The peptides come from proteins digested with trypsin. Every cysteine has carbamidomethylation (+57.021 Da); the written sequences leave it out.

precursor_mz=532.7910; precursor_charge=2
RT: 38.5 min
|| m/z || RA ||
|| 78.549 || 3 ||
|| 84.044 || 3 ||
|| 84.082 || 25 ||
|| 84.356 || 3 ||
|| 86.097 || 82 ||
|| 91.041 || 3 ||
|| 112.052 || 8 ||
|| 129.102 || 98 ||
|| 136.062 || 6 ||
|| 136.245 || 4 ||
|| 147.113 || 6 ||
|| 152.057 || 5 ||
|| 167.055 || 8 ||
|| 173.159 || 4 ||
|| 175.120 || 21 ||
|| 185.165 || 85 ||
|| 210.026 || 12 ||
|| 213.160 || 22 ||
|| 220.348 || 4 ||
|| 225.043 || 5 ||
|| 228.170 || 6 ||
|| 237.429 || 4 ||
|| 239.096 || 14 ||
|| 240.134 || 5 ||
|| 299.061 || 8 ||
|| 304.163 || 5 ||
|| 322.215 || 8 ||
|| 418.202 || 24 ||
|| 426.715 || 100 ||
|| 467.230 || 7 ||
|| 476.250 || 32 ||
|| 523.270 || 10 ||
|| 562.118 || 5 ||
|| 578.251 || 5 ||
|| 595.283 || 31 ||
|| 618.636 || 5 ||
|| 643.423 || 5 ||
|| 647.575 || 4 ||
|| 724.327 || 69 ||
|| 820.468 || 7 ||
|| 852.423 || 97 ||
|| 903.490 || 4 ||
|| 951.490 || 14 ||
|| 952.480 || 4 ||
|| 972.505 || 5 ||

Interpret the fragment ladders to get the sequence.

Neutral mass 1063.567 Da (precursor m/z 532.7910, 2+).

y ions, from the C-terminus, starting at water plus a proton (19.018):
y1 175.120: +156.102 = R
y2 304.163: +129.043 = E
y3 467.230: +163.067 = Y
y4 595.283: +128.053 = Q
y5 724.327: +129.044 = E
y6 852.423: +128.096 = K
y7 951.490: +99.067 = V
Remainder from the last y ion to MH+: 113.08 = L/I

Matched to IVKEQYER, 1063.566 Da calc. Caveat: nothing in these steps tells L from I.

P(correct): 99%
What each peak is: immonium E-18 = 84.04; immonium K-17 = 84.08; immonium L/I = 86.10; y1 = 175.12; a2 = 185.17; b2 = 213.16; internal-VK = 228.17; y2 = 304.16; y6-17^2 = 418.20; y6^2 = 426.72; y3 = 467.23; y7^2 = 476.25; y4 = 595.28; y5 = 724.33; y6 = 852.42; y7 = 951.49